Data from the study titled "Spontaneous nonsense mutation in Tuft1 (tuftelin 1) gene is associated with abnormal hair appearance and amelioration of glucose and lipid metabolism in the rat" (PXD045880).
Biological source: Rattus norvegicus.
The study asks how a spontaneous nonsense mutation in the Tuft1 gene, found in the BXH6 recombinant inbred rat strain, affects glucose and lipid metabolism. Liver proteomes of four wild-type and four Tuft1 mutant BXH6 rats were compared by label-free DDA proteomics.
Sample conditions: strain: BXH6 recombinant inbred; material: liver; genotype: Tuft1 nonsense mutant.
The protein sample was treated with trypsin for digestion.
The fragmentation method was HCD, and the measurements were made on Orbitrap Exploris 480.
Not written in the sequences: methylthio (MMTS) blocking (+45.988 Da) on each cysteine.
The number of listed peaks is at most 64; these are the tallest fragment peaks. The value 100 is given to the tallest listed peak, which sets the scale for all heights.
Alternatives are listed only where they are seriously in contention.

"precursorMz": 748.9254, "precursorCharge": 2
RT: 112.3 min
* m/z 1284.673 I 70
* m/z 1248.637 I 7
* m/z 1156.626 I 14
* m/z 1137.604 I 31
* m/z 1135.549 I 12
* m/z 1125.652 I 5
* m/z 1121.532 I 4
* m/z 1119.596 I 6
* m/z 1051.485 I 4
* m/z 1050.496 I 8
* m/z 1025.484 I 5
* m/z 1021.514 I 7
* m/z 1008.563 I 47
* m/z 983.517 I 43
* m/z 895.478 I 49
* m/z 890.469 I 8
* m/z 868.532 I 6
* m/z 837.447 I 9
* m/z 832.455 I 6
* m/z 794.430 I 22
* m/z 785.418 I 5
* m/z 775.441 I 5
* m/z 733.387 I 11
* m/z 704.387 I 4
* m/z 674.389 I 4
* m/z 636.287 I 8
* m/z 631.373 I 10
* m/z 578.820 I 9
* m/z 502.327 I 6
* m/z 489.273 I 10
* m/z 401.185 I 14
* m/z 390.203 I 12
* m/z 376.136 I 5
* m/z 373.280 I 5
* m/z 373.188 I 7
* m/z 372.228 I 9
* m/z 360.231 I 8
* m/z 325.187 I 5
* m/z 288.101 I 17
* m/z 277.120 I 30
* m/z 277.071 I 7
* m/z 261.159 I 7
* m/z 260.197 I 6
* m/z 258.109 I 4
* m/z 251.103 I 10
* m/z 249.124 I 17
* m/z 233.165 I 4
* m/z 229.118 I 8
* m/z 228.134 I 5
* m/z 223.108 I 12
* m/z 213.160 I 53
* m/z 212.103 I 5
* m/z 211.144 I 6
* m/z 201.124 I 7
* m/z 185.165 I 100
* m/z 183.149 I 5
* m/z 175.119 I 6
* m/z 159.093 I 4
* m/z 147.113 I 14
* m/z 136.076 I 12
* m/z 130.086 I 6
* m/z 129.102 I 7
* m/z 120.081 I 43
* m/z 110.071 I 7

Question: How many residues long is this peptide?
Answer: 12 residues.

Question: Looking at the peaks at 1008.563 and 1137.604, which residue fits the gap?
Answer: A residue mass of 129.043, that of glutamate (E), matches the observed gap of 129.041.

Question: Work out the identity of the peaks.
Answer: 147.113 is y1 +K; 260.197 is y2 +L; 373.280 is y3 +L; 502.327 is y4 +E; 794.430 is y6 +YE; 895.478 is y7 +T; 1008.563 is y8 +L; 1137.604 is y9 +E; 1284.673 is y10 +F; 213.160 is b2 +VI; 360.231 is b3 +F; 489.273 is b4 +E; 129.102 is y1-H2O; 130.086 is y1-NH3; 1119.596 is y9-H2O; 185.165 is a2; 233.165 is int(IF-CO); 249.124 is int(FE-CO); 261.159 is int(IF); 277.120 is int(FE); 390.203 is int(IFE); 120.081 is immonium F; 136.076 is immonium Y

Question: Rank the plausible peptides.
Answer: VIFELTYEELLK (prob. 90%)

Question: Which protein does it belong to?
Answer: Inter-alpha-trypsin inhibitor heavy chain H3 (Itih3, Q63416), residues 150 to 161.

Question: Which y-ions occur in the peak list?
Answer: y1, y2, y3, y4, y6, y7, y8, y9 and y10.

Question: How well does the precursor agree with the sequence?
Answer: Calc. m/z 748.9160, error +12.6 ppm.

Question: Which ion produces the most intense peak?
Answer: The annotation at m/z 185.165 is a2, which stands for the first 2 residues (VI), charge 1+, minus CO.